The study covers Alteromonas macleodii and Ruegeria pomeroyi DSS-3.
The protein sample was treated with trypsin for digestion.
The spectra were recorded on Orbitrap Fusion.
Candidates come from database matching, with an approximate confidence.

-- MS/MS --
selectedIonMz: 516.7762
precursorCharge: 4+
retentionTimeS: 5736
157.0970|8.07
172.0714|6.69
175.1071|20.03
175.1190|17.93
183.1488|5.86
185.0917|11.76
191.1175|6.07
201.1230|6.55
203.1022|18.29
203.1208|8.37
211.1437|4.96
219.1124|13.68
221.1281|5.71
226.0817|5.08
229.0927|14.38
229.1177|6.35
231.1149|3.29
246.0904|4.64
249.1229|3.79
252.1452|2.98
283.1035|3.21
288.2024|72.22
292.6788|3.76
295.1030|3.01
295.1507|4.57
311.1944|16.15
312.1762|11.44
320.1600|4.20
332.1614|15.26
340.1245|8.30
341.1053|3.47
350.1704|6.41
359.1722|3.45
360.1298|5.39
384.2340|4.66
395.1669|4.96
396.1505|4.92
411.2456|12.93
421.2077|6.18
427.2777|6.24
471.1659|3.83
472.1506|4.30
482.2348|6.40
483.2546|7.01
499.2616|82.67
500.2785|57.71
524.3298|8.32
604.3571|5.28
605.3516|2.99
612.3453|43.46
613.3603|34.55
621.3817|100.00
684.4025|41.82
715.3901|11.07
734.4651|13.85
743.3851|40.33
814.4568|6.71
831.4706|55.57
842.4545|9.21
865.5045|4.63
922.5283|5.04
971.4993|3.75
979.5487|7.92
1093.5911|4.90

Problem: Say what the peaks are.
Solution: {"internal NG": 172.07, "y1": 175.12, "internal IP-CO": 183.15, "internal DI-CO": 201.12, "internal MV-CO": 203.12, "internal IP": 211.14, "internal NGG": 229.09, "internal DI": 229.12, "internal MV": 231.11, "internal GGM": 246.09, "y2-NH3": 295.15, "y5++": 311.19, "y2": 312.18, "internal GGMI": 359.17, "internal NGGM": 360.13, "b3": 384.23, "y3": 411.25, "b4-NH3": 482.23, "b4": 499.26, "y4": 524.33, "y5-NH3": 604.36, "b5": 612.35, "y5": 621.38, "a6": 715.39, "y6": 734.47, "b6": 743.39, "a7": 814.46, "b7": 842.45, "y7": 865.50, "y8": 922.53, "b8": 971.50, "y9": 979.55, "y10": 1093.59}

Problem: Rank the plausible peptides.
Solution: RLNDIMVENGGMIPLVHR - firm, 99%

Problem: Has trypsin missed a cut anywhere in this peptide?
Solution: 1 left uncut: after R1.

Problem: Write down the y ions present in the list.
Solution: y1, y2, y3, y4, y5, y6, y7, y8, y9 and y10.

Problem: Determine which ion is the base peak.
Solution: Peak at m/z 621.3817, assigned y5: the last 5 residues (PLVHR), charge 1+.